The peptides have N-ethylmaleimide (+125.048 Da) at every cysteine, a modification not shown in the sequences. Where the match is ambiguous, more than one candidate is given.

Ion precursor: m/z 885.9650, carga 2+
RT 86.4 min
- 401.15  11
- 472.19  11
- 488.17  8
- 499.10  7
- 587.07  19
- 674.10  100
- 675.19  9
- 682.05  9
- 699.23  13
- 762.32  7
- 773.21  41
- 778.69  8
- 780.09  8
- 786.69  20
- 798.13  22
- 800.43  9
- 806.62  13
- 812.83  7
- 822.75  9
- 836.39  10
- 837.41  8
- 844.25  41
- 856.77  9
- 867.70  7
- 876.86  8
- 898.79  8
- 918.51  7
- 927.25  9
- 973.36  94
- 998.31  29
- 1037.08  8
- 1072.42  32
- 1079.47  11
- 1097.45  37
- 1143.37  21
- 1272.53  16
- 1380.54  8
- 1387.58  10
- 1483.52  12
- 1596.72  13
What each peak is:
  401.15 y3
  472.19 y4
  587.07 y5
  674.10 y6
  773.21 y7
  844.25 y8
  973.36 y9
  1072.42 y10
  1143.37 y11
  1272.53 y12
  1387.58 y13
  786.69 y15^2
  836.39 y16^2
  499.10 b5
  699.23 b7
  798.13 b8
  927.25 b9
  998.31 b10
  1097.45 b11
  1483.52 b15
  1596.72 b16
  682.05 b7-NH3
  780.09 b8-H2O
  1079.47 b11-H2O
  876.86 precursor-H2O^2
  675.19 y6 isotope
Candidate: VVGQDEAVEAVSDAIIR
Reliability: very high
Molecular formula: C75H127N21O28
Precursor mass error: -0.3 ppm
Intensity explained: 84%
Backbone bonds with an ion: 15 of 16
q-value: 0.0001
Order taken from the database: G3-Q4

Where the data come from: Proteolysis: trypsin. Mass spectrometer: Orbitrap Fusion Lumos. Fragmentation method: CID. Fragment m/z values are accurate only to about 0.5.